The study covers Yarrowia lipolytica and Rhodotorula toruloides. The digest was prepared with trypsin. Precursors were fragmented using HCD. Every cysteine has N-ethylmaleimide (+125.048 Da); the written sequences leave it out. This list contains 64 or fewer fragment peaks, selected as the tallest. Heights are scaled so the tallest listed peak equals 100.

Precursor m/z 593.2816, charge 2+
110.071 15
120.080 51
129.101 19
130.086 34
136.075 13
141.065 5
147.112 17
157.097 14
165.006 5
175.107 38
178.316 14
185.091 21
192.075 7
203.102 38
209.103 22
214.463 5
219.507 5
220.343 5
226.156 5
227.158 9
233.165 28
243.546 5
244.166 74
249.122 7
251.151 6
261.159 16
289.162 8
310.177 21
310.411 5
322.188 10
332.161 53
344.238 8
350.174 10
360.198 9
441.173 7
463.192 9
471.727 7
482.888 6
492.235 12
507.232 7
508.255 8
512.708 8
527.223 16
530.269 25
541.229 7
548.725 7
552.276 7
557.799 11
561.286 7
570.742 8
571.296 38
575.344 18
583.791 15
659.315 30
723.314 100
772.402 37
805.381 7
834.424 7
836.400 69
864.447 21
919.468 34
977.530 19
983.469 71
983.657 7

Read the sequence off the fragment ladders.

The precursor sits at m/z 593.2816 with charge 2+, so the neutral mass is 1184.549 Da.

The y series goes from the C-terminus, and its starting value is water plus a proton (19.018):
y2 289.162: +270.144 = tentatively N + R, order unknown
y3 360.198: +71.036 = A
y4 507.232: +147.034 = M(+15.99)
y6 723.314: +216.082 = tentatively D + T, or E + S, order unknown
y7 836.400: +113.086 = L/I
y8 983.469: +147.069 = F
From the last y ion to the whole peptide (MH+): 202.09 = tentatively A + M, or T + T, order unknown

b fragments, read from the N-terminus, starting with one proton (1.007):
b2 203.102: +202.095 = tentatively A + M, or T + T, order unknown
b3 350.174: +147.072 = F

These singly charged ions give only part of the sequence: {202.095}FL{216.082}M(ox)A{270.144}. L stands for leucine or isoleucine, which have the same mass.

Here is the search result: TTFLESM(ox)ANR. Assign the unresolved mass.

Gap 202.095 -> TT (202.095)
Gap 216.082 -> ES (216.075)
Gap 270.144 -> NR (270.144)
Peptide mass: 1184.550 Da (calculated).

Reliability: near certain, 99%
Fragment ions: {"120.08": "imm. F", "175.11": "a2", "185.09": "b2-18", "203.10": "b2", "289.16": "y2", "332.16": "b3-18", "350.17": "b3", "360.20": "y3", "492.24": "y8^2", "507.23": "y4", "530.27": "y5-64", "561.29": "parent-64^2", "659.32": "y6-64", "723.31": "y6", "836.40": "y7", "919.47": "y8-64", "983.47": "y8"}